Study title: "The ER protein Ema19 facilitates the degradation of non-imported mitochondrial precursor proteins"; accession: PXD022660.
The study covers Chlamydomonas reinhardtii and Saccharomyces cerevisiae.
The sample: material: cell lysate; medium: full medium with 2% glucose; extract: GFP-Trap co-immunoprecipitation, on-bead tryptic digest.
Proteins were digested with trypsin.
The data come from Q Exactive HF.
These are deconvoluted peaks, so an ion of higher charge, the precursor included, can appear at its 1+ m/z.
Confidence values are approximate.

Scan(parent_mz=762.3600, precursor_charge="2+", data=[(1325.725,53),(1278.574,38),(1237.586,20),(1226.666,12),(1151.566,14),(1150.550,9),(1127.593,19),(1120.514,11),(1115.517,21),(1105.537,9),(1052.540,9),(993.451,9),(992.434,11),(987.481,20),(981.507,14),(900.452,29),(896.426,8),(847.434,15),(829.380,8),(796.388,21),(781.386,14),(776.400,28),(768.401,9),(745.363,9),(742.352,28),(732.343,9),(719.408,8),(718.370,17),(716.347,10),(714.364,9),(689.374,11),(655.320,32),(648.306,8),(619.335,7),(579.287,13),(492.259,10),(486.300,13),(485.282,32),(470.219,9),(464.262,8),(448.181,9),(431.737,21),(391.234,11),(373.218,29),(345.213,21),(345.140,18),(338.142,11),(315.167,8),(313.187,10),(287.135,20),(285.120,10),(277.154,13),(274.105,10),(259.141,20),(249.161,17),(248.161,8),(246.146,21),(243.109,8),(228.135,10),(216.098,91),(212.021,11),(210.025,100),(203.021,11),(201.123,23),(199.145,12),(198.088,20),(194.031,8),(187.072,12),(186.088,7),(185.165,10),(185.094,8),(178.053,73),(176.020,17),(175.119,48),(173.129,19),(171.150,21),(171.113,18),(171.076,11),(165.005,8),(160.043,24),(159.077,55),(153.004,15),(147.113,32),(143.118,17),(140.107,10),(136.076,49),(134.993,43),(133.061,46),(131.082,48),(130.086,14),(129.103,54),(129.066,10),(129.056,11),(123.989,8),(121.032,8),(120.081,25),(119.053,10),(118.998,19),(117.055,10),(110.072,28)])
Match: SAGASYSPSHGLYIN (confidence 0.99)
Formula: C67H98N18O23
Bonds covered: 9 of 14
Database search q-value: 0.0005
Protein match: Probable alpha-1,6-mannosyltransferase MNN11 (MNN11, P46985)
Neutral mass: 1522.705 Da
Specificity: one end was not made by the enzyme
Residues the ladder does not order: S1-A2, P8-L12
Annotation: {"y1": 133.06, "y2": 246.15, "y8": 900.45, "y9": 987.48, "y10": 1150.55, "y11": 1237.59, "b2": 159.08, "b3": 216.10, "b4": 287.14, "b12": 1115.52, "b13": 1278.57, "y2-H2O": 228.14, "b3-H2O": 198.09, "a2": 131.08, "a4": 259.14, "internal PSHGL": 492.26, "internal PSHGLY": 655.32, "imm H": 110.07, "imm Y": 136.08}